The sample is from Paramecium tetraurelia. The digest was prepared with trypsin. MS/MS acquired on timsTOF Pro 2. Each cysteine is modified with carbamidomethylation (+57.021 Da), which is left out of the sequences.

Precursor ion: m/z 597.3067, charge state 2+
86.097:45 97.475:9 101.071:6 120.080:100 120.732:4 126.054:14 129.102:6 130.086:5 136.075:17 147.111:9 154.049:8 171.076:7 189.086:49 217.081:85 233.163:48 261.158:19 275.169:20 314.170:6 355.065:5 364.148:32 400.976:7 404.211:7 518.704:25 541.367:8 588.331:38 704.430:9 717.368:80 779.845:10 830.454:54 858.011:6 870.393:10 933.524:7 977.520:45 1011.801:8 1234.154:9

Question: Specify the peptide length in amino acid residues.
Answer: The peptide is 11 residues long.

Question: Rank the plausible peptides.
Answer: SEFLEALEGAK - 99%

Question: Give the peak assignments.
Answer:
ion	m/z
y1 +K	147.111
y3 +GA	275.169
y4 +E	404.211
y6 +AL	588.331
y7 +E	717.368
y8 +L	830.454
y9 +F	977.520
b2 +SE	217.081
b3 +F	364.148
y1-H2O	129.102
y1-NH3	130.086
a2	189.086
FL-CO internal	233.163
FL internal	261.158
LEA internal	314.170
immonium L/I	86.097
immonium F	120.080

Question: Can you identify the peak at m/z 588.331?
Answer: The signal at m/z 588.331 is annotated y6: the last 6 residues (ALEGAK), charge 1+.

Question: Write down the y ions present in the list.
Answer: y1, y3, y4, y6, y7, y8 and y9.